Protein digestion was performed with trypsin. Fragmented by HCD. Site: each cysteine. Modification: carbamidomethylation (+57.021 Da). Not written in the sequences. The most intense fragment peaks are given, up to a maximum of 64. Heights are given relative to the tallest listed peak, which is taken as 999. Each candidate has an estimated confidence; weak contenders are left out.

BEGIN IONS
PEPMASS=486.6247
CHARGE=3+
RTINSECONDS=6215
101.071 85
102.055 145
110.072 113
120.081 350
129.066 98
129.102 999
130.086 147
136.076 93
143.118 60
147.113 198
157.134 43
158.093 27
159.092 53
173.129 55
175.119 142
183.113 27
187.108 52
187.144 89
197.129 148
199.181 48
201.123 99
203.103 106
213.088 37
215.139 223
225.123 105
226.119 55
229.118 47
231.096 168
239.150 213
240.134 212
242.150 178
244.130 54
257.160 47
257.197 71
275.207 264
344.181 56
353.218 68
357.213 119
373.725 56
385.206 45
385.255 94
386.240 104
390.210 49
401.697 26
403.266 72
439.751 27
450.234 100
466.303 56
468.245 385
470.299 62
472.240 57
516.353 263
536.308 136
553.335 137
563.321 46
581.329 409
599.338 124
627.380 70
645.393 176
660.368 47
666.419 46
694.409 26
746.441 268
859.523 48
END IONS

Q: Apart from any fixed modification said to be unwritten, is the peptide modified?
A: Negative.

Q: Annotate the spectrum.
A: 147.113 (y1 +K) | 275.207 (y2 +K) | 403.266 (y3 +Q) | 516.353 (y4 +L) | 645.393 (y5 +E) | 746.441 (y6 +T) | 373.725 (y6^2+) | 859.523 (y7 +L) | 599.338 (b5) | 129.102 (y1-18) | 130.086 (y1-17) | 257.197 (y2-18) | 385.255 (y3-18) | 386.240 (y3-17) | 627.380 (y5-18) | 225.123 (b2-18) | 353.218 (b3-18) | 468.245 (b4-18) | 581.329 (b5-18) | 694.409 (b6-18) | 102.055 (a1) | 215.139 (a2) | 344.181 (int(LTE)) | 357.213 (int(LKD)) | 470.299 (int(LKDL)) | 472.240 (int(TELQ)) | 101.071 (imm Q)

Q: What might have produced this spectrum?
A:
1. ELKDLLTELQKK - secure